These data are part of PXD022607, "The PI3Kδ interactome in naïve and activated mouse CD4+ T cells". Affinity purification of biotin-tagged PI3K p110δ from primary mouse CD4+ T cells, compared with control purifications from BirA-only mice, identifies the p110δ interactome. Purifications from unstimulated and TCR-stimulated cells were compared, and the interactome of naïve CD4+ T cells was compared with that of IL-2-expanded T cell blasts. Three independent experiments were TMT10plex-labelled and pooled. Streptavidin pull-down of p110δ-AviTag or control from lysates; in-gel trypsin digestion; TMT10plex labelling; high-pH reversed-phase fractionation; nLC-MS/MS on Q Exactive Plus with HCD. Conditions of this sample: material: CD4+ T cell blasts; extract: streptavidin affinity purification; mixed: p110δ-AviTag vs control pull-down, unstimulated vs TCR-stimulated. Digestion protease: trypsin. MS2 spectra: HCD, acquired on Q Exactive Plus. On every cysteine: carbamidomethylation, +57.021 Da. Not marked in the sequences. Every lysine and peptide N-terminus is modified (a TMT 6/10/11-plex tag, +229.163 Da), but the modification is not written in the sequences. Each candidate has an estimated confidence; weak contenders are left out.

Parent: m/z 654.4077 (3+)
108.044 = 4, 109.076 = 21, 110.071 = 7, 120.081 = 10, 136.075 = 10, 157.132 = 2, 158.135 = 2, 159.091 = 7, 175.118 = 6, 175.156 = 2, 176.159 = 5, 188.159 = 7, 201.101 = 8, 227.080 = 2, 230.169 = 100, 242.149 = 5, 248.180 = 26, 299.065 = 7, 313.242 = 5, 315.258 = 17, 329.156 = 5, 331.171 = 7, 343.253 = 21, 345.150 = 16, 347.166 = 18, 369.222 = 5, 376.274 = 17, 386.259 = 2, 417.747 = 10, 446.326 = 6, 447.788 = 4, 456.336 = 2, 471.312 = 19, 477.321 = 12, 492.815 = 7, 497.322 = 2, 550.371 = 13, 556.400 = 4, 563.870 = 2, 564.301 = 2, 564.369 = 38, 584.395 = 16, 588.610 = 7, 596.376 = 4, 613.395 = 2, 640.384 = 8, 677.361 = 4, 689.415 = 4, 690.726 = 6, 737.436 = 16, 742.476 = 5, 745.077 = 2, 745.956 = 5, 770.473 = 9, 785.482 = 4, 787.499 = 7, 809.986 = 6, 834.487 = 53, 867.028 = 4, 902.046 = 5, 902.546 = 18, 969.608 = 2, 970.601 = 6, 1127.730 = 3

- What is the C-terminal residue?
  Lysine, K.

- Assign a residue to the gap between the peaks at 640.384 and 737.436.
  The step is 97.052; proline (P) has residue mass 97.053 and matches it.

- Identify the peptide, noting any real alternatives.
  1. IQLWKPPYTK - 99%

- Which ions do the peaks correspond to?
  230.17 (tag ion), 834.49 (y5), 564.37 (b5^2), 343.25 (b1), 471.31 (b2), 376.27 (y1), 315.26 (a1), 737.44 (y4), 584.40 (b3), 477.32 (y2), 136.08 (imm Y), 417.75 (y5^2), 770.47 (b4), 640.38 (y3), 159.09 (imm W), 809.99 (y9^2), 369.22 (y4^2), 745.96 (y8^2), 242.15 (QL internal), 742.48 (a4), 556.40 (a3), 596.38 (y6^2), 785.48 (QLWK internal), 689.42 (y7^2), 1127.73 (b5)

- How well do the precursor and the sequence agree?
  The deviation from the calculated m/z of 654.4112 is -5.4 ppm.